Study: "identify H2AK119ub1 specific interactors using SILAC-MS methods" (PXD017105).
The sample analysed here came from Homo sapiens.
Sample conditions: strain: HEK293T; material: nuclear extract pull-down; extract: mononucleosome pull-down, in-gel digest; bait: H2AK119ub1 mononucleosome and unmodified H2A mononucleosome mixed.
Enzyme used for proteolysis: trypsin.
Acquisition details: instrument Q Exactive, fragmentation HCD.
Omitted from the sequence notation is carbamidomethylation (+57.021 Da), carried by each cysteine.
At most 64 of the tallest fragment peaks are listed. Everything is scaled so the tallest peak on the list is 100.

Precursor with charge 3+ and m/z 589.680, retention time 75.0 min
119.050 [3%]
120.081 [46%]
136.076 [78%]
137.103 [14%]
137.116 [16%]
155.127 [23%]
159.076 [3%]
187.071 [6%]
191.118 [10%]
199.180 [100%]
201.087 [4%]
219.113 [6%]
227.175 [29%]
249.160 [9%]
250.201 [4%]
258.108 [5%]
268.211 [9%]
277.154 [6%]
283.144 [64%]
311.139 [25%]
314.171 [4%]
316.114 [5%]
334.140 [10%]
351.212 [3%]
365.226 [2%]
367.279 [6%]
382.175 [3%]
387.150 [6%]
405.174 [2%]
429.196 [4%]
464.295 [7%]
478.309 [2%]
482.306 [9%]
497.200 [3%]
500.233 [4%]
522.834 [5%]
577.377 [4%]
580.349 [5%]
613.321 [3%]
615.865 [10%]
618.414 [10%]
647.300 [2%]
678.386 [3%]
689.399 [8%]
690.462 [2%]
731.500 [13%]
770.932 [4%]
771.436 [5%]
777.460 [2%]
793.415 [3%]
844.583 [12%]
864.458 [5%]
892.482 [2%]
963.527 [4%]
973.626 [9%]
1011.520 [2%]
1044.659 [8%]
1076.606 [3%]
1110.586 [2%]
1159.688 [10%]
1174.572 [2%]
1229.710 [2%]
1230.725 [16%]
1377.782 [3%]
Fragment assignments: 120.081 (immonium F), 136.076 (immonium Y), 137.116 (y1-18), 155.127 (y1), 159.076 (internal AD-28), 187.071 (internal AD), 191.118 (internal FA-28), 199.180 (a2), 201.087 (internal AE), 219.113 (internal FA), 227.175 (b2), 249.160 (internal IY-28), 250.201 (y2-18), 258.108 (internal ADA), 268.211 (y2), 277.154 (internal IY), 283.144 (internal YF-28), 311.139 (internal YF), 314.171 (internal AEL), 316.114 (internal DAE), 334.140 (internal FAD), 351.212 (internal K(+8.01)DV), 365.226 (internal LK(+8.01)D), 367.279 (y3), 382.175 (internal YFA), 387.150 (internal ADAE), 405.174 (internal FADA), 429.196 (internal DAEL), 464.295 (y4-18), 478.309 (y8-18^2), 482.306 (y4), 497.200 (internal YFAD), 522.834 (y9^2), 580.349 (y10^2), 615.865 (y11^2), 618.414 (y5), 689.399 (y12^2), 731.500 (y6), 770.932 (y13^2), 771.436 (y13^2 isotope), 844.583 (y7), 973.626 (y8), 1044.659 (y9), 1159.688 (y10), 1230.725 (y11), 1377.782 (y12)
Best candidate: IIYFADAELLK(+8.01)DVLK(+8.01)
Confidence: confident
Elemental formula: C72[13C]12H135N13[15N]4O23 | Calculated mass: 1766.0201 Da | Share of listed intensity explained: 91% | Cleavages seen: 13 of 14 | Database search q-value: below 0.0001 | Source protein: E3 ubiquitin-protein ligase TRIP12 (TRIP12, Q14669) | Taxon: Homo sapiens | Neutral mass: 1766.018 Da